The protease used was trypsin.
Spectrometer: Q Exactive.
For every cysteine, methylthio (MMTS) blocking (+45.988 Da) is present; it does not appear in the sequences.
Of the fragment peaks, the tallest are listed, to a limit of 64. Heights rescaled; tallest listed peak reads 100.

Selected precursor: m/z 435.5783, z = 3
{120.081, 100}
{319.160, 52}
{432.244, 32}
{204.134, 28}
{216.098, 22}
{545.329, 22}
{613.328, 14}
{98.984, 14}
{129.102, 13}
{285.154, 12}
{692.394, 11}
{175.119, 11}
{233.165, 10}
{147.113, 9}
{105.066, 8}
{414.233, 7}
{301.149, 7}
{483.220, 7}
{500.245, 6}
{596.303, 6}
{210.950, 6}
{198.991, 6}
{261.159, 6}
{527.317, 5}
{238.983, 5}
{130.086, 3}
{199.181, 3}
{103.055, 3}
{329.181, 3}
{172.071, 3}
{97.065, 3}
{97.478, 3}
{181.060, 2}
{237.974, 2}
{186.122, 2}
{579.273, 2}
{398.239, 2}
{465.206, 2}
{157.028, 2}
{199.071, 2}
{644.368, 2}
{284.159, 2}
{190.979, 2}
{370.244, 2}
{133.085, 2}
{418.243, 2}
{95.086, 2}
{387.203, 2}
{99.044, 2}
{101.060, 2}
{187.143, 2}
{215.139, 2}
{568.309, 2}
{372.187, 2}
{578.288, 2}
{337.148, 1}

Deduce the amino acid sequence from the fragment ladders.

With m/z 435.5783 and charge 3+, the precursor has a neutral mass of 1303.713 Da.

y-ion ladder, read starting at the C-terminus, from H2O plus a proton (19.018):
y1 147.113: +128.095 = K
y2 204.134: +57.021 = G
y3 319.160: +115.026 = tentatively D
y4 432.244: +113.084 = L/I
y5 545.329: +113.085 = L/I
y6 692.394: +147.065 = F
Interval from the last y ion to the full peptide (MH+): 612.33 = an open gap

b ladder, starting at 1.007 for a proton, read from the N-terminus:
b2 216.098: +215.091 = a gap that fits N + T, or Q + S (order open)
b3 329.181: +113.083 = L/I
b5 500.245: +171.064 = a gap that fits G + N (order open)
b6 613.328: +113.083 = L/I

These singly charged ions give only part of the sequence: [gap 215.091]L[gap 171.064]LFLL[gap 115.026]GK. Any L could be I.

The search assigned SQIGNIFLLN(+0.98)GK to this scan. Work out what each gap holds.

SQ weighs 215.091, for the gap of 215.091.
GN weighs 171.064, for the gap of 171.064.
N(+0.98) weighs 115.027, for the gap of 115.026.
Total: 1303.714 Da calculated, 1303.713 Da from the precursor.

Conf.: 99%
Interpreted peaks:
* 120.08 = imm. F
* 129.10 = y1-H2O
* 130.09 = y1-NH3
* 147.11 = y1
* 172.07 = internal-GN
* 186.12 = y2-H2O
* 199.07 = b2-NH3
* 204.13 = y2
* 216.10 = b2
* 233.17 = internal-IF-CO
* 261.16 = internal-IF
* 285.15 = internal-IGN
* 301.15 = y3-H2O
* 319.16 = y3
* 329.18 = b3
* 398.24 = internal-IGNI
* 414.23 = y4-H2O
* 432.24 = y4
* 483.22 = b5-NH3
* 500.25 = b5
* 545.33 = y5
* 596.30 = b6-NH3
* 613.33 = b6
* 692.39 = y6